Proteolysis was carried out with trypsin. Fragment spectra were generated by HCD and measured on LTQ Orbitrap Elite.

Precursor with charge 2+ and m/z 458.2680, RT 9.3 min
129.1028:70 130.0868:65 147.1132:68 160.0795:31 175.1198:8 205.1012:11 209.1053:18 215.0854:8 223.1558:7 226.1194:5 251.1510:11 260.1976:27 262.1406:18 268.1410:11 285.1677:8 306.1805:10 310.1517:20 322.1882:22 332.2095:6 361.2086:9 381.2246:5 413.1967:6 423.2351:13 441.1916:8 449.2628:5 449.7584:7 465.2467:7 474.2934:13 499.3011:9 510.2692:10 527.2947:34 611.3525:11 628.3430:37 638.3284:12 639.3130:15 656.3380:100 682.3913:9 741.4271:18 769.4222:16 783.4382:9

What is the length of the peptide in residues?
The peptide is 7 residues long.

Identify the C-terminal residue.
It is lysine (K).

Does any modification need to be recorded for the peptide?
No, there is none to report.

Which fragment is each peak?
y1 +K at 147.1132, y2 +L at 260.1976, b2 +QR at 285.1677, b4 +LE at 527.2947, b5 +E at 656.3380, b6 +L at 769.4222, y1-H2O at 129.1028, y1-NH3 at 130.0868, b2-NH3 at 268.1410, b3-NH3 at 381.2246, b4-NH3 at 510.2692, b5-H2O at 638.3284, b5-NH3 at 639.3130, a4 at 499.3011, a5 at 628.3430, a6 at 741.4271, precursor-H2O++ at 449.2628, precursor-NH3++ at 449.7584

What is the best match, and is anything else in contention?
* QRLEELK 98%

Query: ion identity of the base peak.
m/z: 656.3380 | Ion: b5 | Description: the first 5 residues (QRLEE), charge 1+